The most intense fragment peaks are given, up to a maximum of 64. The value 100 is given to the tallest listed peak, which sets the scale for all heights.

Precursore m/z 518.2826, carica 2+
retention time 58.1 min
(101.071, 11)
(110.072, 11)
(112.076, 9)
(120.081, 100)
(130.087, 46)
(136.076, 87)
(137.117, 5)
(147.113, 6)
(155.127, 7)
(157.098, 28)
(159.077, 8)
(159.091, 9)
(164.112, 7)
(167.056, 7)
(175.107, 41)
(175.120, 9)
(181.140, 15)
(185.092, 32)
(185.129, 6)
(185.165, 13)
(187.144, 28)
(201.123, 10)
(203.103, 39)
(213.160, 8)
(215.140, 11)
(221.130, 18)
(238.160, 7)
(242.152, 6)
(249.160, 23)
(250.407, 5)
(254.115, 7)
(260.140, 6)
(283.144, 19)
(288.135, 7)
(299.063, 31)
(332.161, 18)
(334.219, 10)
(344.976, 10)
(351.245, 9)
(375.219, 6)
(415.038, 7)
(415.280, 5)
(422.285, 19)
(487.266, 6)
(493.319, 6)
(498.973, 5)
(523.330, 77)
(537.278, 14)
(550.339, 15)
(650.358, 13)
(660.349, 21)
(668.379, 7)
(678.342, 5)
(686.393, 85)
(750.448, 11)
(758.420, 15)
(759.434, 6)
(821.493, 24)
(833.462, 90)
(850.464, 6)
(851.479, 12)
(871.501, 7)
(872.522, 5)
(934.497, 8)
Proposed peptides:
- TTFYTALGR[Label:13C(6)] (very high, 99%)
Modifications: a heavy SILAC label on R9
Chemical formula: C41[13C]6H72N12O14
Calculated mass: 1034.5492 Da
Matched intensity: 55%
Cleavages seen: 7 of 8
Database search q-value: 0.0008
Protein match: Exportin-7 (XPO7, Q9UIA9)
Location: 666-674
Neutral mass: 1034.551 Da
Order not shown by the fragments: none
Ions assigned: 181.140 -> y1, 238.160 -> y2, 351.245 -> y3, 422.285 -> y4, 523.330 -> y5, 686.393 -> y6, 833.462 -> y7, 203.103 -> b2, 164.112 -> y1-NH3, 334.219 -> y3-NH3, 668.379 -> y6-H2O, 185.092 -> b2-H2O, 332.161 -> b3-H2O, 175.107 -> a2, 185.129 -> int. AL, 242.152 -> int. ALG, 120.081 -> immonium F, 136.076 -> immonium Y

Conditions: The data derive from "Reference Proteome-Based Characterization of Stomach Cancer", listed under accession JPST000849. Organism(s): Homo sapiens. The sample: strain: SNU-1; material: cells; health: stomach cancer; fraction: fraction 7. Enzyme: trypsin. Measured on Q Exactive (HCD).